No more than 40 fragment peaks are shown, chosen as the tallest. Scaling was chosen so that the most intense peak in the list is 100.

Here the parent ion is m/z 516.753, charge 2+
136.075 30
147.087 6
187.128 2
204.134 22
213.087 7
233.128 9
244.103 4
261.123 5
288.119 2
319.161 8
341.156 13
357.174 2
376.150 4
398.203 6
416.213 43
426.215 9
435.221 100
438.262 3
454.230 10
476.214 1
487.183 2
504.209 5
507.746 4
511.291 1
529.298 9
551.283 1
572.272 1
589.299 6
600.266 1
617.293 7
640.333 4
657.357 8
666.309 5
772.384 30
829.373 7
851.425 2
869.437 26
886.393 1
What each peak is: 204.13 (y2); 319.16 (y3); 416.21 (y4); 529.30 (y5); 657.36 (y6); 772.38 (y7); 869.44 (y8); 435.22 (y8²⁺); 261.12 (b2); 376.15 (b3); 504.21 (b4); 617.29 (b5); 829.37 (b7); 886.39 (b8); 398.20 (y4-H2O); 640.33 (y6-NH3); 851.43 (y8-H2O); 426.22 (y8-H2O²⁺); 487.18 (b4-NH3); 600.27 (b5-NH3); 233.13 (a2); 476.21 (a4); 589.30 (a5); 507.75 (precursor-H2O²⁺); 213.09 (int PD); 357.17 (int DQL); 454.23 (int PDQL); 551.28 (int PDQLP); 666.31 (int PDQLPN[Deamidated]); 136.08 (immonium Y)
Plausible peptides:
* YPDQLPN[Deamidated]GK (very strong)
Chemical formula: C46H69N11O16
Share of listed intensity explained: 92%
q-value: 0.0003
Observed mass: 1031.491 Da

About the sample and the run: Digestion of the proteins employed trypsin. Analysis was carried out on LTQ Orbitrap Elite.